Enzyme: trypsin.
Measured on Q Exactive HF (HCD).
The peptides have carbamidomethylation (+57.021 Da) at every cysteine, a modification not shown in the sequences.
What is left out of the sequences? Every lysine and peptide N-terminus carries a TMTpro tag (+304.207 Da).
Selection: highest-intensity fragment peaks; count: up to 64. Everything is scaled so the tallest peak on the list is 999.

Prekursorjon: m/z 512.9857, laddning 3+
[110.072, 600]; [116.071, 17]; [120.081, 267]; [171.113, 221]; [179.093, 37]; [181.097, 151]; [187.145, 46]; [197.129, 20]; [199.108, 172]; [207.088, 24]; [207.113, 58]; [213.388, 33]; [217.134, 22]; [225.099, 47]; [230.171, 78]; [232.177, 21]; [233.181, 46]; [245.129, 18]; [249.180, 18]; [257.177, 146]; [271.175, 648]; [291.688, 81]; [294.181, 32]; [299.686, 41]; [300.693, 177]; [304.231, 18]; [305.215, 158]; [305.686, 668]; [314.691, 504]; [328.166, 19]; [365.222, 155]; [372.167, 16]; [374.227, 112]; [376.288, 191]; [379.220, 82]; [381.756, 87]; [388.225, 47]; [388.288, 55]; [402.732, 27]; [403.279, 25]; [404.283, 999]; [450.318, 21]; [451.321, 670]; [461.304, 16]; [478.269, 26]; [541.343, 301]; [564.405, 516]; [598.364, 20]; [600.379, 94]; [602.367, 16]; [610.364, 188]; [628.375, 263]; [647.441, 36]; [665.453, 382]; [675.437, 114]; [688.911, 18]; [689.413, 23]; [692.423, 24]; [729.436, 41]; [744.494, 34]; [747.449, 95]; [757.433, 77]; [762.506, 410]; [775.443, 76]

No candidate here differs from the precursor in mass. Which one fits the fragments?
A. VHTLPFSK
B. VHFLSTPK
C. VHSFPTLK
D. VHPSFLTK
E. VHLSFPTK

VHSFPTLK, choice C. Matches (b and y ions) = 4 for A, 4 for B, 12 for C, 5 for D and 4 for E.

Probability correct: 0.99
Peak assignments: 110.072: imm H | 120.081: imm F | 171.113: PT-CO internal | 181.097: PT-H2O internal | 199.108: PT internal | 207.088: HS-H2O internal | 217.134: FP-CO internal | 225.099: HS internal | 245.129: FP internal | 271.175: b2++ | 305.215: tag ion | 305.686: b3-H2O++ | 314.691: b3++ | 372.167: HSF internal | 376.288: a1 | 379.220: b4-H2O++ | 381.756: y4++ | 388.225: b4++ | 404.283: b1 | 451.321: y1 | 478.269: b6-H2O++ | 541.343: b2 | 564.405: y2 | 600.379: a3 | 610.364: b3-H2O | 628.375: b3 | 647.441: y3-H2O | 665.453: y3 | 744.494: y4-H2O | 747.449: a4 | 757.433: b4-H2O | 762.506: y4 | 775.443: b4